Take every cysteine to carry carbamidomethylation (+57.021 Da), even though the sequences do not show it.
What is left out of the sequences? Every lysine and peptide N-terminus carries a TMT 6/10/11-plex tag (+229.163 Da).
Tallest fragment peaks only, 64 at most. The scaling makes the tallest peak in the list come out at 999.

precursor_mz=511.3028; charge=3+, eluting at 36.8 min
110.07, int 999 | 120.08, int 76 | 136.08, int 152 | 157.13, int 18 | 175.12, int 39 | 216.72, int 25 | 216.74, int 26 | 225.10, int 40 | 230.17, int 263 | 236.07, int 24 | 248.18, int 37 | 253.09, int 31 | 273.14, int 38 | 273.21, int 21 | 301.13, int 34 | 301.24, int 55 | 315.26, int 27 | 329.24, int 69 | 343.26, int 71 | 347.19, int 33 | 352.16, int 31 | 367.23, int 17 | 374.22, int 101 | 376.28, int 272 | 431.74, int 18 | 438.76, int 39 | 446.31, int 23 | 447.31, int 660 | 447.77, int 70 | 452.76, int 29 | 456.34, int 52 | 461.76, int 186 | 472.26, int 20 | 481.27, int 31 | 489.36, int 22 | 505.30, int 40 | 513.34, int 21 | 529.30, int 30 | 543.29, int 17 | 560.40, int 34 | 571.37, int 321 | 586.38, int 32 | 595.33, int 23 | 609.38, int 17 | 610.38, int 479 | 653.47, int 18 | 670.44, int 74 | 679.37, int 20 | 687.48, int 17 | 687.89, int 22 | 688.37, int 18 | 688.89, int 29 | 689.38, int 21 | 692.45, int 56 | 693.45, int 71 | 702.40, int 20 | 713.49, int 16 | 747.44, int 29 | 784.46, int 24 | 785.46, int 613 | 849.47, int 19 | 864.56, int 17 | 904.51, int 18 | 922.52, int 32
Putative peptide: LIDVN[+0.9840]HYAK
Probability correct: 99%
Modified residues: deamidation on N5 | Elemental formula: C65[13C]8H116N14[15N]2O19 | Precursor error: +3.5 ppm | Matched intensity: 80% | Neutral mass: 1530.887 Da
Annotated peaks: 110.07 imm H, 136.08 imm Y, 225.10 internal N[+0.9840]H-CO, 230.17 cleaved tag, 253.09 internal N[+0.9840]H, 273.14 internal HY-CO, 301.13 internal HY, 315.26 a1, 343.26 b1, 374.22 y4^2, 376.28 y1, 431.74 y5^2, 447.31 y2, 452.76 b6-H2O^2, 456.34 b2, 461.76 b6^2, 481.27 y6^2, 505.30 parent-H2O^3, 543.29 b7^2, 571.37 b3, 595.33 y8^2, 610.38 y3, 670.44 b4, 747.44 y4, 785.46 b5, 904.51 b6-H2O, 922.52 b6

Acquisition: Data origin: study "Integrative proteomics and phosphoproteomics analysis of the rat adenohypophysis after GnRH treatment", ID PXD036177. The biological source of the sample is Rattus norvegicus. Sample details: material: adenohypophysis; multiplexed conditions: negative control and GnRH (gonadorelin) treated. The proteins underwent trypsin digestion. MS/MS on Q Exactive HF, fragmentation by HCD.